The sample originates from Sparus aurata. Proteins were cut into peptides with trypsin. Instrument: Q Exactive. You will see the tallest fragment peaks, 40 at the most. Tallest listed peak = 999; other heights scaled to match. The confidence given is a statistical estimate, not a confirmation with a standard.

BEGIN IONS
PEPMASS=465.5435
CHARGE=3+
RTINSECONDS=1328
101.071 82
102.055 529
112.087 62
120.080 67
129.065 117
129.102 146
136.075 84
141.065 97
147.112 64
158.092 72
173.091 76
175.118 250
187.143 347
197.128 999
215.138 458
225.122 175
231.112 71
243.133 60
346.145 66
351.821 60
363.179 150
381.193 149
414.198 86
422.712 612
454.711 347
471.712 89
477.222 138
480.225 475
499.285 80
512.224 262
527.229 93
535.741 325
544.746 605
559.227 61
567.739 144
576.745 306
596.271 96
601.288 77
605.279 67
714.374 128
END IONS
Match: ELEDM[Oxidation]RQNGMR (confident, 99%)
Modifications: oxidation on M5; Theoretical neutral mass: 1393.6078 Da; Precursor error: +0.6 ppm; Intensity explained: 60%; Protein: E2 ubiquitin-conjugating enzyme (ube2l3a, A0A671TQB6); Location: 10-20; Organism: Sparus aurata; Order taken from the database: E1-L2, G9-M10
Ions assigned:
imm. Q 101.071
a(1) 102.055
imm. R-NH3 112.087
y(1)-NH3 158.092
y(1) 175.118
a(2) 215.138
b(2)-H2O 225.122
b(2) 243.133
y(3) 363.179
y(6)²⁺ 381.193
y(7)-CH4SO²⁺ 422.712
y(7)²⁺ 454.711
y(4) 477.222
y(8)-CH4SO²⁺ 480.225
y(8)²⁺ 512.224
y(9)-CH4SO²⁺ 544.746
y(9)-H2O²⁺ 567.739
y(9)²⁺ 576.745
y(5) 605.279